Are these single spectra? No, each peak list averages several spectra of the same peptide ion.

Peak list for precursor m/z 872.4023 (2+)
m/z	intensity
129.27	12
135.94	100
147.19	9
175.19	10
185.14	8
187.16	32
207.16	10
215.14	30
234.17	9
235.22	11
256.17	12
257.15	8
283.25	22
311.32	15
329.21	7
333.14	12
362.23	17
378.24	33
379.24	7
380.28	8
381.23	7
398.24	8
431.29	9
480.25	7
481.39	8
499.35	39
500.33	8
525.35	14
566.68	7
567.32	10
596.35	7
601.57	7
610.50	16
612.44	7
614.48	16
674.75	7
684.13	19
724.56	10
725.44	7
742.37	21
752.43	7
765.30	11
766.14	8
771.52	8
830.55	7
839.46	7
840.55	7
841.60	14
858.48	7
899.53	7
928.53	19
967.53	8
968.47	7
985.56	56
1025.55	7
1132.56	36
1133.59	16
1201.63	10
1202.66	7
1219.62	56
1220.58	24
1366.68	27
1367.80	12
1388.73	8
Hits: {"DVYFSFGSVQDHGASK": 0.99}
Chemical formula: C78H110N20O26 | Matched intensity: 59% | Bonds covered: 13 of 15
Annotation:
y1+ 147.19
y2+ 234.17
y4+ 362.23
y5+ 499.35
y6+ 614.48
y7+ 742.37
y8+ 841.60
y9+ 928.53
y10+ 985.56
y11+ 1132.56
y12+ 1219.62
y12++ 610.50
y13+ 1366.68
y13++ 684.13
y14++ 765.30
b2+ 215.14
b3+ 378.24
b4+ 525.35
b5+ 612.44
y5-H2O+ 481.39
y6-H2O+ 596.35
y10-H2O+ 967.53
y12-H2O+ 1201.63
a2+ 187.16
b3+ iso1 379.24
y5+ iso1 500.33
y11+ iso1 1133.59
y12+ iso1 1220.58
y13+ iso1 1367.80

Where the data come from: Biological source: Zea mays. Fragmented by HCD. Low-resolution MS/MS; allow 0.5 m/z on fragment masses.